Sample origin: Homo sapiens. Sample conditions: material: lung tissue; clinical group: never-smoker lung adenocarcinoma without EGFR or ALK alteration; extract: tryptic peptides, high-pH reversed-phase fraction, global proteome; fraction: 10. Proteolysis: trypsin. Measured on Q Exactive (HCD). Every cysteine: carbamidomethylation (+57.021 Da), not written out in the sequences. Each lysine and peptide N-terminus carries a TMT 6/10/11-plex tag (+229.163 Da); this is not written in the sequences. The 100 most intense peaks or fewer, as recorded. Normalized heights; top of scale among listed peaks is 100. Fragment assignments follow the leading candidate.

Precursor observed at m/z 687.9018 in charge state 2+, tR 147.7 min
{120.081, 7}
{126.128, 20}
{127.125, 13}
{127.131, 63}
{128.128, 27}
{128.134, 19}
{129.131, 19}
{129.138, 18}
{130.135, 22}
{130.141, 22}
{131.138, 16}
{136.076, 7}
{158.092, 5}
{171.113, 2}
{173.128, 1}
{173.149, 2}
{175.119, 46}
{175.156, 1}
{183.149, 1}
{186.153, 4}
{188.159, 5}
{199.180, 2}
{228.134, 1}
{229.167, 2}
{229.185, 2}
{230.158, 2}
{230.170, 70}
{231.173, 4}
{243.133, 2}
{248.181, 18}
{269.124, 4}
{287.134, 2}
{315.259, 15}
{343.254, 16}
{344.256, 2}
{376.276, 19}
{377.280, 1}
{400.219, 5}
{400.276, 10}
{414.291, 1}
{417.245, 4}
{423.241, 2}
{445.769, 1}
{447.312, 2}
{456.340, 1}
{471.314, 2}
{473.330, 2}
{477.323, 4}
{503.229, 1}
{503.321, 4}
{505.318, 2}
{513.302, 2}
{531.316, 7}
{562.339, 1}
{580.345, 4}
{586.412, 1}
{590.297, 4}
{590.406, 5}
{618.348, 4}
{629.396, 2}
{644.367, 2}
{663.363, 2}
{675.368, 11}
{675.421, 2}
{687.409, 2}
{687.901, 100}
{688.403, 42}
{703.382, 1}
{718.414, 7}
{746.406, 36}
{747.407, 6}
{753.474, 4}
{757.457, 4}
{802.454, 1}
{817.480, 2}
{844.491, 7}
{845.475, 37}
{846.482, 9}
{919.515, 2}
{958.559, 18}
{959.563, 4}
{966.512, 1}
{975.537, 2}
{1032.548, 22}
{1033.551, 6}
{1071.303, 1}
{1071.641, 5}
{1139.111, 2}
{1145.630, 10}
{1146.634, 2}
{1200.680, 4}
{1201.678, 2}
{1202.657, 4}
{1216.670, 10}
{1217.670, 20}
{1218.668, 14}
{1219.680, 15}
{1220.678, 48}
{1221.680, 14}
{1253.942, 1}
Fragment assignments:
175.119 → y1 +R
417.245 → y3 +LE
629.396 → y5 +VL
757.457 → y7 +GA
844.491 → y8 +S
975.537 → y9 +M
1032.548 → y10 +G
343.254 → b1 +L
400.276 → b2 +G
531.316 → b3 +M
618.348 → b4 +S
675.368 → b5 +G
746.406 → b6 +A
845.475 → b7 +V
958.559 → b8 +L
1071.641 → b9 +L
1200.680 → b10 +E
158.092 → y1-NH3
287.134 → y2-NH3
400.219 → y3-NH3
513.302 → b3-H2O
315.259 → a1
503.321 → a3
718.414 → a6
817.480 → a7
687.901 → precursor(2+)
171.113 → internal AV
228.134 → internal GAV
243.133 → internal LE
230.170 → whole tag
126.128 → tag reporter
127.125 → tag reporter
127.131 → tag reporter
128.128 → tag reporter
128.134 → tag reporter
129.131 → tag reporter
129.138 → tag reporter
130.135 → tag reporter
130.141 → tag reporter
131.138 → tag reporter
231.173 → whole tag+i
344.256 → b1+i
688.403 → precursor(2+)+i
747.407 → b6+i
846.482 → b7+i
959.563 → b8+i
1033.551 → y10+i
1201.678 → b10+i
Interpretation: LGMSGAVLLER (very strong)
Backbone bonds with an ion: 10 of 10
From protein: Sarcosine dehydrogenase, mitochondrial (SARDH, Q9UL12)
Location: 88-98